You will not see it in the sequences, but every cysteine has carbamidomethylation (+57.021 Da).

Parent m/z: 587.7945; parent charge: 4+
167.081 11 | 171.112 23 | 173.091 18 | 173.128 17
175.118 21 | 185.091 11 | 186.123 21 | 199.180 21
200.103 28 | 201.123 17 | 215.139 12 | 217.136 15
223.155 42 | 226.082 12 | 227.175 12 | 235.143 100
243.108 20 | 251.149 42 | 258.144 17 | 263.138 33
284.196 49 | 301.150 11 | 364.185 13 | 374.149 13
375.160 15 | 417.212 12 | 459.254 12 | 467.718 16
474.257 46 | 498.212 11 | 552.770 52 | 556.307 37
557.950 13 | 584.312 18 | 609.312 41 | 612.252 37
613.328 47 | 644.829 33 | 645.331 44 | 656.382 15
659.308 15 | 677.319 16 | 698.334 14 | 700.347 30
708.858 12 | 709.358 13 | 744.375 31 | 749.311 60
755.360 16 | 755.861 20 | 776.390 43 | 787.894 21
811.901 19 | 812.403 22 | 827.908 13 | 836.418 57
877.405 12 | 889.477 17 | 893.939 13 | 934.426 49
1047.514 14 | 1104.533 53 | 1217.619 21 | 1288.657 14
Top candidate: VYTAQNPSAQALGLGKHNYCR (99%)
Modifications: only the fixed ones; Monoisotopic mass: 2347.1491 Da; Precursor mass error: -0.1 ppm; Matched intensity: 66%; Protein: Tissue-type plasminogen activator (PLAT, P00750); Residues: 248-268; Neutral mass: 2347.149 Da; Residues the ladder does not order: V1-Y2, A4-N6, Y19-C20
Fragment ions:
167.081 11 = internal PS-H2O | 171.112 23 = internal LG | 173.091 18 = internal TA | 173.128 17 = none
175.118 21 = y(1) | 185.091 11 = internal PS | 186.123 21 = internal GK | 199.180 21 = none
200.103 28 = internal AQ | 201.123 17 = none | 215.139 12 = none | 217.136 15 = none
223.155 42 = none | 226.082 12 = none | 227.175 12 = none | 235.143 100 = a(2)
243.108 20 = internal QN | 251.149 42 = none | 258.144 17 = none | 263.138 33 = b(2)
284.196 49 = internal LGL | 301.150 11 = internal TAQ | 364.185 13 = b(3) | 374.149 13 = none
375.160 15 = y(5)(2+) | 417.212 12 = b(4)-H2O | 459.254 12 = none | 467.718 16 = y(7)(2+)
474.257 46 = none | 498.212 11 = y(3) | 552.770 52 = y(9)(2+) | 556.307 37 = none
557.950 13 = y(15)(3+) | 584.312 18 = none | 609.312 41 = y(10)(2+) | 612.252 37 = y(4)
613.328 47 = none | 644.829 33 = y(11)(2+) | 645.331 44 = y(11)(2+) 13C | 656.382 15 = none
659.308 15 = b(6)-H2O | 677.319 16 = b(6) | 698.334 14 = none | 700.347 30 = y(12)-NH3(2+)
708.858 12 = y(12)(2+) | 709.358 13 = y(12)(2+) 13C | 744.375 31 = y(13)(2+) | 749.311 60 = y(5)
755.360 16 = none | 755.861 20 = none | 776.390 43 = none | 787.894 21 = y(14)(2+)
811.901 19 = none | 812.403 22 = none | 827.908 13 = y(15)-NH3(2+) | 836.418 57 = y(15)(2+)
877.405 12 = y(6) | 889.477 17 = none | 893.939 13 = none | 934.426 49 = y(7)
1047.514 14 = y(8) | 1104.533 53 = y(9) | 1217.619 21 = y(10) | 1288.657 14 = y(11)

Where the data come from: The sample under study is from Homo sapiens. Sample details: strain: MDA-MB-231; material: conditioned medium (secretome); method: SILAC, Q Exactive. The protein sample was treated with trypsin for digestion. Ion dissociation was performed by HCD.